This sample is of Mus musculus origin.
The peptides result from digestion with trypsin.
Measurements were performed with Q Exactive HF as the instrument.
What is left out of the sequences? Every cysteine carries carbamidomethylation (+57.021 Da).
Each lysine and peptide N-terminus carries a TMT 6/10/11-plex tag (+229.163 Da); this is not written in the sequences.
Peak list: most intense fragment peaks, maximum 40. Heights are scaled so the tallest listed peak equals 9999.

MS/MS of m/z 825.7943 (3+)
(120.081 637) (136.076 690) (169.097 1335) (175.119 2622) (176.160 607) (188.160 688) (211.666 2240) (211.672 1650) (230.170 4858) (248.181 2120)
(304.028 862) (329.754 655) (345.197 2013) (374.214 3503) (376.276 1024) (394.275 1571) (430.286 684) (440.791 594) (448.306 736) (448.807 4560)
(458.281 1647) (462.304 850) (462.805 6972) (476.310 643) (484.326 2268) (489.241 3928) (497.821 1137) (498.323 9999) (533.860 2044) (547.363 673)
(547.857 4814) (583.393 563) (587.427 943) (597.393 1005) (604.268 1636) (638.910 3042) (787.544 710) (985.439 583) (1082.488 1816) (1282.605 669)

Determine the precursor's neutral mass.
It comes to 2474.361 Da, via (m/z − 1.00728) × 3.

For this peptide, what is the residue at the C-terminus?
That is arginine (R).

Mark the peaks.
498.323 -> b5^2+, 462.805 -> b4^2+, 230.170 -> tag ion, 547.857 -> b6^2+, 489.241 -> y4, 374.214 -> y3, 638.910 -> b8-H2O^2+, 175.119 -> y1, 1082.488 -> y9, 604.268 -> y5, 394.275 -> b3^2+, 169.097 -> int(PA), 597.393 -> b7^2+, 587.427 -> b1, 787.544 -> b3, 136.076 -> imm Y, 1282.605 -> y11, 120.081 -> imm F, 985.439 -> y8

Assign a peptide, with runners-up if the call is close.
KVTHAVVTVPAYFN[Deamidated]DAQR, 99%

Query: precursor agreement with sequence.
m/z calculated: 825.7969. Resulting error: -3.1 ppm.

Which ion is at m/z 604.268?
For m/z 604.268, the assignment is y5: the last 5 residues (NDAQR), charge 1+.

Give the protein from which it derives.
Endoplasmic reticulum chaperone BiP (Hspa5, P20029), residues 165 to 182.

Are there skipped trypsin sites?
The peptide has 1, after K1.